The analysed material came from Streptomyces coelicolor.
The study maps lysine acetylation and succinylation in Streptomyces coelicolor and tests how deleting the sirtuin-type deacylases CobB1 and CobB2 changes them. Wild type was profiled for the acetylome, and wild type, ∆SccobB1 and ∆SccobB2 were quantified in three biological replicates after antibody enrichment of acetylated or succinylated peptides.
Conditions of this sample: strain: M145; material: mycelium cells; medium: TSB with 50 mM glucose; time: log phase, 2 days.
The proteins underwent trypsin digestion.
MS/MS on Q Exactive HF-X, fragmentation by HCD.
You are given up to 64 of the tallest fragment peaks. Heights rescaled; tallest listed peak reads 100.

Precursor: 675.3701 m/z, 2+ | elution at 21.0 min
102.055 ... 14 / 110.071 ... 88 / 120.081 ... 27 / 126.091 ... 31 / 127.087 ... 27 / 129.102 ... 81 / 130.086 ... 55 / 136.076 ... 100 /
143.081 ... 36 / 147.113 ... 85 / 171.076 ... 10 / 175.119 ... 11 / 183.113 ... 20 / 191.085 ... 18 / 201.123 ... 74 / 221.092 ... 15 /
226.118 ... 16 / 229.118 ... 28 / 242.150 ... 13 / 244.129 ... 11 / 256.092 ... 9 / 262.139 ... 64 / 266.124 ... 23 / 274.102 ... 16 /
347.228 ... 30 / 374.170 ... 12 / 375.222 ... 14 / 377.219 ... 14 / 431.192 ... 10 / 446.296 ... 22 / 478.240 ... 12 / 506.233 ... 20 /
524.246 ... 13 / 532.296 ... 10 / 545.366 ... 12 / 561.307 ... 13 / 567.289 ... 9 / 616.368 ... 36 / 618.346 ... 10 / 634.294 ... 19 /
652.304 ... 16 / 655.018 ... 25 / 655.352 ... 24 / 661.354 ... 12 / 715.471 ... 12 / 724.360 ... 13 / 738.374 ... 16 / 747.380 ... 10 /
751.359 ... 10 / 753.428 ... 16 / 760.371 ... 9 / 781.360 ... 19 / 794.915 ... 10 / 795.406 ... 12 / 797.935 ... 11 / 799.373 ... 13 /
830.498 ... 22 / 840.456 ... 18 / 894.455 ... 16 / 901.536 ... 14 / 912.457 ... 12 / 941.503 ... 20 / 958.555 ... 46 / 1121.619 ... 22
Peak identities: y1+ +K at 147.113 | y3+ +SI at 347.228 | y4+ +V at 446.296 | y5+ +V at 545.366 | y6+ +K[Acetyl] at 715.471 | y7+ +D at 830.498 | y8+ +A at 901.536 | y9+ +G at 958.555 | y10+ +Y at 1121.619 | y10++ at 561.307 | b2+ +EV at 229.118 | y1-H2O+ at 129.102 | y1-NH3+ at 130.086 | b3-H2O+ at 374.170 | b4-H2O+ at 431.192 | a1+ at 102.055 | a2+ at 201.123 | imm. K(ac)-NH3 at 126.091 | imm. Y at 136.076
Sequences that fit:
1. EVYGADK[Acetyl]VVSIK | very high, 99%
Explained intensity: 45%
Backbone bonds with an ion: 9 of 11
Source protein: Dihydrolipoyl dehydrogenase (pdhL, Q9S2Q6)
Taxon: Streptomyces coelicolor
Neutral mass: 1348.726 Da
Order not fixed by the main ion series: E1-V2, S10-I11